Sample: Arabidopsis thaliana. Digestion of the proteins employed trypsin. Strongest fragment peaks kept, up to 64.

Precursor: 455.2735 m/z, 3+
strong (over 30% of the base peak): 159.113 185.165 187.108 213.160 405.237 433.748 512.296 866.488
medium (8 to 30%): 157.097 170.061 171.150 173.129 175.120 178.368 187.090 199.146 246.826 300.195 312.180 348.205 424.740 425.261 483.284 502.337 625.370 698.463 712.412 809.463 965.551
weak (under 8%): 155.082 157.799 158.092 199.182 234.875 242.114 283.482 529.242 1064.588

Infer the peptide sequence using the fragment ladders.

The precursor at m/z 455.2735, charge 3+, has a neutral mass of 1362.799 Da.

y series read C-terminus first; origin at water plus a proton (19.018):
y1 175.120: +156.102 = R
y2 312.180: +137.060 = H
y3 425.261: +113.081 = L/I
y4 512.296: +87.035 = S
y6 712.412: +200.116 = a gap consistent with L/I + S, or T + V
y7 809.463: +97.051 = P
y8 866.488: +57.025 = G
y9 965.551: +99.063 = V
Subtract the last y ion from the whole peptide (MH+): 398.25 = a gap of unknown composition

The b ladder begins at 1.007 (a proton) and is read from the N-terminus:
b2 187.108: +186.101 = a gap consistent with S + V
b3 300.195: +113.087 = L/I

b 300.195 plus y 965.551 differs from the neutral mass plus two protons by 99.07 = V

Putting the steps together: {186.101}LVVGP{200.116}SLHR. This is not a full sequence. Mass does not tell L from I, so L stands for either.

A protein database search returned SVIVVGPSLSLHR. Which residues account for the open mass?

- SV: calculated 186.100, observed 186.101
- SL: calculated 200.116, observed 200.116
Calculated mass 1362.798 Da; observed 1362.799 Da.

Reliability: 99%
Ions assigned: a2 = 159.113 | y8 = 866.488 | y8(2+) = 433.748 | y7(2+) = 405.237 | y4 = 512.296 | b2 = 187.108 | int(VI-28) = 185.165 | int(VI) = 213.160 | y6 = 712.412 | y7 = 809.463 | y9 = 965.551 | int(VV-28) = 171.150 | y1 = 175.120 | y9(2+) = 483.284 | b3 = 300.195 | y8-18(2+) = 424.740 | int(VV) = 199.146 | y2 = 312.180 | int(VG) = 157.097 | y3 = 425.261 | int(GP) = 155.082 | int(GPS) = 242.114 | y1-17 = 158.092